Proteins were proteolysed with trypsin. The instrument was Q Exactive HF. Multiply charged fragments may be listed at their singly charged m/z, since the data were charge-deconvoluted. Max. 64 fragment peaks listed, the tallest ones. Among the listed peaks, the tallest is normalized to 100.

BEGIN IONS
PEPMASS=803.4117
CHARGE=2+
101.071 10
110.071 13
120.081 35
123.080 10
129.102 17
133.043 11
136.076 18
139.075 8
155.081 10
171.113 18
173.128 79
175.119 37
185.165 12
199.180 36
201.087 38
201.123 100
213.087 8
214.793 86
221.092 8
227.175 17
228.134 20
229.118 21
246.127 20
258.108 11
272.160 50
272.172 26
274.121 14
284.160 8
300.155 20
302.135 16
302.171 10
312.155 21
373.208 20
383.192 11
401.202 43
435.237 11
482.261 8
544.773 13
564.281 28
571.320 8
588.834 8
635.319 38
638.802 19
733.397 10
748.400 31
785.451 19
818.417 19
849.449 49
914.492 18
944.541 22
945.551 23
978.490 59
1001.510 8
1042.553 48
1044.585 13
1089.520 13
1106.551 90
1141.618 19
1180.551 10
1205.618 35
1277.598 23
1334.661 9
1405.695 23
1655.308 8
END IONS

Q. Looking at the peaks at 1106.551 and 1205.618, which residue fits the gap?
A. The two peaks differ by 99.067; this matches valine (V), residue mass 99.068.

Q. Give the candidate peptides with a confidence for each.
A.
1. TVAEVQETLAEM[+15.9949]IR: 0.99

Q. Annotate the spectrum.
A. immonium Q at 101.071; VA internal at 171.113; a2 at 173.128; y1 at 175.119; AE internal at 201.087; b2 at 201.123; VQ internal at 228.134; EV internal at 229.118; QE internal at 258.108; b3 at 272.160; VAE internal at 300.155; a4 at 373.208; b4-H2O at 383.192; b4 at 401.202; y3 at 435.237; b5-H2O at 482.261; y9-H2O^2 at 544.773; y4 at 564.281; y5-CH4SO at 571.320; y5 at 635.319; y6 at 748.400; y7-CH4SO at 785.451; y7 at 849.449; y8-CH4SO at 914.492; y8 at 978.490; y9-CH4SO at 1042.553; y9-NH3 at 1089.520; y9 at 1106.551; y10-CH4SO at 1141.618; y10 at 1205.618; y11 at 1334.661; y12 at 1405.695